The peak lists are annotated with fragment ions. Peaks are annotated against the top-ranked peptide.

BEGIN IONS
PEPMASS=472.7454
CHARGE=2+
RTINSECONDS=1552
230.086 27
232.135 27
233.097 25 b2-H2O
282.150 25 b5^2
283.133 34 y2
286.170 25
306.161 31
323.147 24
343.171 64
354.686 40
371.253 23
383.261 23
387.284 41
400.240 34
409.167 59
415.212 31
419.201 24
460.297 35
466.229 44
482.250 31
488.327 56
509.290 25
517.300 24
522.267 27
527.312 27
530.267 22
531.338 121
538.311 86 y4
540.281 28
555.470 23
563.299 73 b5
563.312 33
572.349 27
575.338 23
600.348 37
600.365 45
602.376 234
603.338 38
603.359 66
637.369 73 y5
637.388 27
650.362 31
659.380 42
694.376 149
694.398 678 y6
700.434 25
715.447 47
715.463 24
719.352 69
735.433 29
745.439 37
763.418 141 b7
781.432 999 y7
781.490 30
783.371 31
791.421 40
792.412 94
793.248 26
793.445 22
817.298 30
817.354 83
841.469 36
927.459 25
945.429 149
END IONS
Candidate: YSGVRVTY
Probability correct: 99%
PTMs: none
Error: -0.1 ppm
Intensity explained: 46%
Backbone bonds with an ion: 7 of 7
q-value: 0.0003
Order not shown by the fragments: none

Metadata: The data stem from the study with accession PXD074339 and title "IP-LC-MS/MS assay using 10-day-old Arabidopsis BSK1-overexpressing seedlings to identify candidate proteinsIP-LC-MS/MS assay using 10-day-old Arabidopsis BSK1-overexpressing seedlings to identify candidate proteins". Organism(s): Arabidopsis thaliana. The sample: material: seedlings; time: 10 days; extract: anti-GFP immunoprecipitation. Proteins were proteolysed with trypsin. Fragmentation: CID; instrument: timsTOF Pro.